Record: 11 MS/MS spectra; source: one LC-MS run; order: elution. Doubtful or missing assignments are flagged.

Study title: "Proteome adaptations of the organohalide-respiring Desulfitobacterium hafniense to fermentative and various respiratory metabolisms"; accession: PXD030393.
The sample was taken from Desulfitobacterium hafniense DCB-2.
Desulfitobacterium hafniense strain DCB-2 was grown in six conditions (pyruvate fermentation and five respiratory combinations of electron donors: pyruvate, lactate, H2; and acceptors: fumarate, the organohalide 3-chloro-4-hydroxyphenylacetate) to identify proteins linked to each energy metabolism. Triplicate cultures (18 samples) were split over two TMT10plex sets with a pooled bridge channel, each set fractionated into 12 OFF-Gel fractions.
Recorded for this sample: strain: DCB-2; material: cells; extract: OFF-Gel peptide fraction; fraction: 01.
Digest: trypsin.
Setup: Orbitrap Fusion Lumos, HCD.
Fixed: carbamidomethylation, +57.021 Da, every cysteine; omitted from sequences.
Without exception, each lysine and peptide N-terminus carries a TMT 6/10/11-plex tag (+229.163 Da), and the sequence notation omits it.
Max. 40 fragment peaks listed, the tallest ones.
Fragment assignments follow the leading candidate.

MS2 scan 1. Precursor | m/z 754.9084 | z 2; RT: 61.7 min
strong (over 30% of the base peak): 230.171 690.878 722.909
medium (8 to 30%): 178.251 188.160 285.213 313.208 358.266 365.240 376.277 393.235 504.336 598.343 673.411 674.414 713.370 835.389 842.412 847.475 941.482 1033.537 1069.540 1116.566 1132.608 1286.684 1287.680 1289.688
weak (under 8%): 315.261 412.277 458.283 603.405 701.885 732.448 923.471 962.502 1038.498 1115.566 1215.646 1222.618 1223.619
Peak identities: y1 (376.277) | y2 (504.336) | y3 (603.405) | y4 (732.448) | y5 (847.475) | y6 (962.502) | y7 (1033.537) | y8 (1132.608) | y1-H2O (358.266) | b2-CH4SO (412.277) | b4-CH4SO (598.343) | b5-CH4SO (713.370) | b6-CH4SO (842.412) | b7-CH4SO (941.482) | b8-CH4SO (1069.540) | precursor-CH4SO++ (722.909) | tag ion (230.171)
Sequence: M[Oxidation]VADDEVQK
Reliability: strong
Next best: nothing close

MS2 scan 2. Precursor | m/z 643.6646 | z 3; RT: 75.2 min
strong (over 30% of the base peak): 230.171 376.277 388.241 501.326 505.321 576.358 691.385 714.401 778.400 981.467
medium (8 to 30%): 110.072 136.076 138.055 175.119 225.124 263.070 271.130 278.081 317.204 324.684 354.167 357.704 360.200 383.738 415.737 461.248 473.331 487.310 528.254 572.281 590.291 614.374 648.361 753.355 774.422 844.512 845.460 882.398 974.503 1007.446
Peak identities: y1 (376.277) | y2 (505.321) | y3 (576.358) | y4 (691.385) | b1 (317.204) | b2 (388.241) | b3 (501.326) | b5 (778.400) | y2-H2O (487.310) | y5-CH4SO (774.422) | y6-CH4SO (845.460) | y7-CH4SO (974.503) | a3 (473.331) | internal-M[Oxidation]D (263.070) | internal-M[Dioxidation]N (278.081) | tag ion (230.171)
Sequence: SAIM[Dioxidation]NIEAM[Oxidation]DAEK
Reliability: strong
Next best: nothing close

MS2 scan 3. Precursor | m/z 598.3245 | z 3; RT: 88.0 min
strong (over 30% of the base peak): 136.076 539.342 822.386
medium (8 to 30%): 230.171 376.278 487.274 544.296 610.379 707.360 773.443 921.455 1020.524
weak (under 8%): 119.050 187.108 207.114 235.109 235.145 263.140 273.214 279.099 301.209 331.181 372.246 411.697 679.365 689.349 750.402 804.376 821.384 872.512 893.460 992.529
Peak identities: y1 (376.278) | y2 (539.342) | y3 (610.379) | y4 (773.443) | y5 (872.512) | b1 (301.209) | b2 (372.246) | b3 (487.274) | b4 (544.296) | b5 (707.360) | b6 (822.386) | b7 (921.455) | b8 (1020.524) | b5-H2O (689.349) | b6-H2O (804.376) | a1 (273.214) | a5 (679.365) | a7 (893.460) | a8 (992.529) | internal-YA-CO (207.114) | internal-YA (235.109) | internal-VY-CO (235.145) | internal-VY (263.140) | internal-YD (279.099) | Imm-Y (136.076) | tag ion (230.171)
Sequence: AADGYDVVYAYK
Reliability: very strong
Next best: nothing close

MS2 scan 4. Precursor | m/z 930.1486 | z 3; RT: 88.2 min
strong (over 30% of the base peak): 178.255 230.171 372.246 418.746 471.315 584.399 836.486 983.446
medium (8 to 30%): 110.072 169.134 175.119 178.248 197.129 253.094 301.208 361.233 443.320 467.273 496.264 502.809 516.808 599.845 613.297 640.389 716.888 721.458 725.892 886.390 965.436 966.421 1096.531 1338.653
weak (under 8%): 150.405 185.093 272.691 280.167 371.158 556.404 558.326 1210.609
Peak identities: y1 (175.119) | y5 (613.297) | y8 (886.390) | y9 (983.446) | y10 (1096.531) | y12 (1338.653) | b1 (301.208) | b2 (372.246) | b3 (471.315) | b4 (584.399) | b5 (721.458) | b5++ (361.233) | b6 (836.486) | b6++ (418.746) | b7++ (467.273) | b8++ (516.808) | b12++ (725.892) | y9-H2O (965.436) | y9-NH3 (966.421) | b9-H2O++ (558.326) | b12-H2O++ (716.888) | a3 (443.320) | a4 (556.404) | internal-PV-CO (169.134) | internal-PS (185.093) | internal-PV (197.129) | internal-HD (253.094) | internal-PSGE (371.158) | Imm-H (110.072) | tag ion (230.171)
Sequence: AAVIHDPVTTTDELIPSGETSSYR
Reliability: very strong
Next best: nothing close

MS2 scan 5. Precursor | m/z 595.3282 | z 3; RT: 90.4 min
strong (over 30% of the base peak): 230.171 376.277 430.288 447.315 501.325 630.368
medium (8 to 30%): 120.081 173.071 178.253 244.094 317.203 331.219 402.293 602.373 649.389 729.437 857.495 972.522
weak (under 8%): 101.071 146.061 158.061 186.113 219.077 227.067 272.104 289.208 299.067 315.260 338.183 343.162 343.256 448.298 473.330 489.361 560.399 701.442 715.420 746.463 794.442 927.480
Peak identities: y1 (376.277) | y2 (447.315) | y5 (927.480) | b1 (331.219) | b2 (430.288) | b3 (501.325) | b4 (630.368) | b5 (729.437) | b6 (857.495) | b7 (972.522) | y4-H2O (794.442) | a2 (402.293) | a3 (473.330) | a4 (602.373) | a5 (701.442) | internal-QD (244.094) | internal-VQD (343.162) | Imm-Q (101.071) | Imm-F (120.081) | tag ion (230.171)
Sequence: TVAEVQDW[Dioxidation]FAK
Reliability: strong
Next best: nothing close

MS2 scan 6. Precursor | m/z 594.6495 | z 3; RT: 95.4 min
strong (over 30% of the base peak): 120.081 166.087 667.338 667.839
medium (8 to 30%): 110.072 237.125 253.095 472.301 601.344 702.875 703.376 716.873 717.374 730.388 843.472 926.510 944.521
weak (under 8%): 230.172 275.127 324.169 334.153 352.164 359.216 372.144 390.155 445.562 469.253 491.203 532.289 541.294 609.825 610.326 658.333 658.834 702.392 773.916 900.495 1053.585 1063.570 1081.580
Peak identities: y1 (166.087) | y2 (237.125) | b1 (359.216) | b2 (472.301) | b3 (601.344) | b4 (730.388) | b5 (843.472) | b6 (944.521) | b7 (1081.580) | b7++ (541.294) | b8++ (609.825) | b9++ (667.338) | b10++ (716.873) | b6-H2O (926.510) | b7-H2O (1063.570) | b7-H2O++ (532.289) | b9-H2O++ (658.333) | a4 (702.392) | a7 (1053.585) | internal-HD (253.095) | internal-HH (275.127) | internal-HDV (352.164) | internal-HHD (390.155) | internal-THHD (491.203) | Imm-H (110.072) | Imm-F (120.081) | tag ion (230.172) | b8++ isotope (610.326) | b9-H2O++ isotope (658.834) | b9++ isotope (667.839) | b10++ isotope (717.374)
Sequence: EIEEITHHDVLAF
Reliability: very strong
Next best: nothing close

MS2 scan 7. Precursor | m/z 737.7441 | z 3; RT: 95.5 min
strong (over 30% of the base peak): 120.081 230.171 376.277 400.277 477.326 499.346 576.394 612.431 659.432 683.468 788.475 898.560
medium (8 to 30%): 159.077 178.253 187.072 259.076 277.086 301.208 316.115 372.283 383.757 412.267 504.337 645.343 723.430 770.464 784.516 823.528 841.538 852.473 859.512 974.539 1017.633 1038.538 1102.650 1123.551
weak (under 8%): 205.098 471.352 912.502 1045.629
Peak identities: y1 (376.277) | y2 (477.326) | y3 (576.394) | y4 (723.430) | y5 (852.473) | y7 (1038.538) | b1 (301.208) | b2 (400.277) | b3 (499.346) | b4 (612.431) | b5 (683.468) | b6 (784.516) | b7 (841.538) | b8 (898.560) | b9 (1045.629) | b10 (1102.650) | y4-CH4SO (659.432) | y5-CH4SO (788.475) | y6-CH4SO (859.512) | y7-CH4SO (974.539) | b7-H2O (823.528) | a2 (372.283) | a3 (471.352) | a9 (1017.633) | internal-TG (159.077) | internal-AN[Deamidated] (187.072) | internal-GF (205.098) | internal-EM[Oxidation]-H2O (259.076) | internal-EM[Oxidation] (277.086) | internal-N[Deamidated]AE (316.115) | Imm-F (120.081) | tag ion (230.171)
Sequence: AVVLATGGFGAN[Deamidated]AEM[Oxidation]VTK
Reliability: strong
Next best: nothing close

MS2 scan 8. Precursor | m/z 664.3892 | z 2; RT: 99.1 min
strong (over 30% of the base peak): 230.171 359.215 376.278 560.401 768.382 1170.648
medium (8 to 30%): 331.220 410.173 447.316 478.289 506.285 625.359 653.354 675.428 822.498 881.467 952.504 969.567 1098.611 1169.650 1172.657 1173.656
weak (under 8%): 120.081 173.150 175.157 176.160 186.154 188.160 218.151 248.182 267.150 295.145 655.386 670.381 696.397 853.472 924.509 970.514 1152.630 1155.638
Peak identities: y1 (376.278) | y2 (447.316) | y3 (560.401) | y4 (675.428) | y5 (822.498) | y6 (969.567) | b1 (359.215) | b2 (506.285) | b3 (653.354) | b4 (768.382) | b5 (881.467) | b6 (952.504) | a1 (331.220) | a2 (478.289) | a3 (625.359) | a5 (853.472) | a6 (924.509) | precursor-H2O++ (655.386) | internal-FF-CO (267.150) | internal-FF (295.145) | internal-FFD (410.173) | Imm-F (120.081) | tag ion (230.171)
Sequence: EFFDLAK
Reliability: very strong
Next best: nothing close

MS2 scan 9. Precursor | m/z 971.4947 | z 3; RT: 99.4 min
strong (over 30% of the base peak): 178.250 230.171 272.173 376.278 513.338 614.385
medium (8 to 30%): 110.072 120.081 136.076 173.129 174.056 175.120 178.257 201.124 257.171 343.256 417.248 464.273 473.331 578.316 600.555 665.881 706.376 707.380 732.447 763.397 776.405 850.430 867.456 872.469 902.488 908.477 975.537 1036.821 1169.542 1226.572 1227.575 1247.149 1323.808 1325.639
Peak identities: y1 (376.278) | y2 (513.338) | y2++ (257.171) | y3 (614.385) | y14++ (872.469) | b2 (464.273) | b3 (578.316) | b4 (706.376) | b5 (763.397) | b6 (850.430) | b8 (1169.542) | b9 (1226.572) | b10 (1325.639) | Imm-H (110.072) | Imm-F (120.081) | tag ion (230.171) | b9 isotope (1227.575)
Sequence: SFNQGSW[Trp->Kynurenin]EGVVEFAEANNVTHK
Reliability: strong
Next best: nothing close

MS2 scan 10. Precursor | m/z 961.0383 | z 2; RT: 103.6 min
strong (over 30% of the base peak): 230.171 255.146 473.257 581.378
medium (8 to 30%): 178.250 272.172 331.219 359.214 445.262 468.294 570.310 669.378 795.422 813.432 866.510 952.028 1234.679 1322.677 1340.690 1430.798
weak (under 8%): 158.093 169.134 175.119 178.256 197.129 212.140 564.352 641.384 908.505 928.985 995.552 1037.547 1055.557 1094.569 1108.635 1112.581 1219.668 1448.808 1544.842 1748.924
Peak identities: -
Sequence: no reliable match

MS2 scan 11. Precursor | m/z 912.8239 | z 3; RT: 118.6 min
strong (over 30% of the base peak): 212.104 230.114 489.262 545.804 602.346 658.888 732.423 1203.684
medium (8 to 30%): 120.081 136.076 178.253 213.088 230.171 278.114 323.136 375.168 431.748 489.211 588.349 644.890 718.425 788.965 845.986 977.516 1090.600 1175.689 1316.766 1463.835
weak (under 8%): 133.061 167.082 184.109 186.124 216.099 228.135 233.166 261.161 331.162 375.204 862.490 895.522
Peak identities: y1 (133.061) | y2 (230.114) | y3 (331.162) | b3 (862.490) | b3++ (431.748) | b4 (977.516) | b4++ (489.262) | b5 (1090.600) | b5++ (545.804) | b6 (1203.684) | b6++ (602.346) | b7 (1316.766) | b7++ (658.888) | b8 (1463.835) | b8++ (732.423) | b9++ (788.965) | b10++ (845.986) | b11++ (895.522) | y2-H2O (212.104) | y2-NH3 (213.088) | a6 (1175.689) | internal-NT (216.099) | internal-LN (228.135) | internal-IF-CO (233.166) | internal-IF (261.161) | internal-NY (278.114) | internal-PNY (375.168) | internal-FLN (375.204) | internal-PNYN (489.211) | Imm-F (120.081) | Imm-Y (136.076) | tag ion (230.171)
Sequence: CKDDLLIFLNVQPNYNTPN
Reliability: very strong
Next best: nothing close